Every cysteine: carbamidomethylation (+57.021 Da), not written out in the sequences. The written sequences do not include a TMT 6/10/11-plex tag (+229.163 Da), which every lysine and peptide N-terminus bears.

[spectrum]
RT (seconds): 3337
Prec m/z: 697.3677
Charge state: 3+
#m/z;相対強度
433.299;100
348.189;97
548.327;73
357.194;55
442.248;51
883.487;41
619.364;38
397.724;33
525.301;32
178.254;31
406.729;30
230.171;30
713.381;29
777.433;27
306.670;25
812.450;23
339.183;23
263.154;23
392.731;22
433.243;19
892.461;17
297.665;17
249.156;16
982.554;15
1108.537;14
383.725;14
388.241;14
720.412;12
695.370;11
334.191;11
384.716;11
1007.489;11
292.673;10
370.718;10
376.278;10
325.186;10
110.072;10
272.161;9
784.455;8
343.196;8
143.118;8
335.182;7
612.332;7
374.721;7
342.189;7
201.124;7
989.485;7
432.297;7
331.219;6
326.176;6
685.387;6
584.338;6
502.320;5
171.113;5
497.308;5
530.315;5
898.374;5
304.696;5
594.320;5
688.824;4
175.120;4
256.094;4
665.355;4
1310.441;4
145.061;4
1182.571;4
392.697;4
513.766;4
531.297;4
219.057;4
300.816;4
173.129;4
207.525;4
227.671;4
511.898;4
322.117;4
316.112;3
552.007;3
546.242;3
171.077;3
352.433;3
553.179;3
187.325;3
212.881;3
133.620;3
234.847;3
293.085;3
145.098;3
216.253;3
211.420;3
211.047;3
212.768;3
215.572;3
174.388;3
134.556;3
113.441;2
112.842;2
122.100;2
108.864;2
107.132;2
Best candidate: TGHSTVAVTDDGTAN(+0.98)GK
Reliability: 99%
Modified residues: deamidation on N15; Calculated monoisotopic mass: 2089.0693 Da; Share of listed intensity explained: 73%; Bonds covered: 16 of 16; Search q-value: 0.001; Source protein: IMP dehydrogenase (Dhaf_3214, B8G1I1); Position in protein: 126-142; Protein's organism: Desulfitobacterium hafniense; Precursor neutral mass: 2089.081 Da
Marked peaks: y2 (433.30), b5-H2O^2+ (348.19), y3 (548.33), b5^2+ (357.19), b7^2+ (442.25), b7 (883.49), y4 (619.36), b6-H2O^2+ (397.72), b3 (525.30), b6^2+ (406.73), cleaved tag (230.17), b5 (713.38), y6 (777.43), b4^2+ (306.67), b6 (812.45), b3^2+ (263.15), b7-H2O^2+ (433.24), y7 (892.46), b4-H2O^2+ (297.67), b8 (982.55), y9 (1108.54), b2 (388.24), y5 (720.41), b5-H2O (695.37), y8 (1007.49), y1 (376.28), imm. H (110.07), internal TVA (272.16), a6 (784.46), internal VA-CO (143.12), b4 (612.33), internal TV (201.12), y8-H2O (989.49), b1 (331.22), a5 (685.39), a4 (584.34), internal VA (171.11), a3 (497.31), y3-H2O (530.32), b4-H2O (594.32), y3-NH3 (531.30), internal TV-CO (173.13)

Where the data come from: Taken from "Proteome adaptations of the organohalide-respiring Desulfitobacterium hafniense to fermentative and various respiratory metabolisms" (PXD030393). This one is from Desulfitobacterium hafniense DCB-2. Recorded for this sample: strain: DCB-2; material: cells; extract: OFF-Gel peptide fraction; fraction: 01. Digestion protease: trypsin. MS instrument: Orbitrap Fusion Lumos | fragmentation: HCD.